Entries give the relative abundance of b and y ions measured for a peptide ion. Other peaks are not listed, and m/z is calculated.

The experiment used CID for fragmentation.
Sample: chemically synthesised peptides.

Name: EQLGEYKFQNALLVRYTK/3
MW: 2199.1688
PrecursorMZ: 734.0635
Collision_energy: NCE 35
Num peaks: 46
248.160 1 y2
258.108 4 b2
284.166 1 y4++
333.700 1 y5++
371.193 2 b3
390.242 5 y6++
411.224 4 y3
428.214 1 b4
446.784 7 y7++
482.303 6 y8++
498.245 1 b8++
539.324 13 y9++
557.257 3 b5
562.275 1 b9++
567.325 11 y4
603.354 5 y10++
619.296 3 b10++
654.815 3 b11++
666.393 27 y5
676.888 14 y11++
720.320 3 b6
740.935 5 y12++
767.899 2 b13++
779.477 38 y6
817.433 3 b14++
822.467 62 y13++
848.415 3 b7
886.988 16 y14++
892.561 27 y7
895.483 6 b15++
915.499 100 y15++
963.599 15 y8
972.041 90 y16++
977.015 2 b16++
995.483 3 b8
1027.539 16 b17++
1036.070 3 y17++
1077.641 7 y9
1123.542 1 b9
1205.700 2 y10
1237.585 1 b10
1308.622 1 b11
1352.769 1 y11
1421.706 1 b12
1480.863 1 y12
1534.790 1 b13

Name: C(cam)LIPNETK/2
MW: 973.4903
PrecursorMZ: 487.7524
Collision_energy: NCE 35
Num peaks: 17
147.113 1 y1
246.127 30 y4++
248.160 5 y2
274.122 33 b2
294.653 2 y5++
351.195 1 y6++
377.203 1 y3
387.206 48 b3
407.737 1 y7++
484.259 1 b4
491.246 1 y4
588.299 100 y5
598.302 1 b5
701.383 48 y6
727.344 4 b6
814.467 1 y7
828.392 1 b7

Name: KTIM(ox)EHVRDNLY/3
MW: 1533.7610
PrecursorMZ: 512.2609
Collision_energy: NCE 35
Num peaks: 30
172.121 1 b3++
182.081 14 y1
230.150 1 b2
295.165 2 y2
310.160 1 b5++
343.234 1 b3
378.689 2 b6++
409.208 2 y3
428.223 2 b7++
458.735 3 y7++
506.274 5 b8++
523.257 1 y8++
524.235 1 y4
563.787 4 b9++
596.774 3 y9++
619.312 1 b5
620.809 20 b10++
653.316 7 y10++
677.351 100 b11++
680.336 4 y5
703.840 35 y11++
756.371 1 b6
779.405 3 y6
855.439 1 b7
916.464 1 y7
1011.540 1 b8
1045.506 1 y8
1126.567 1 b9
1192.542 1 y9
1240.610 1 b10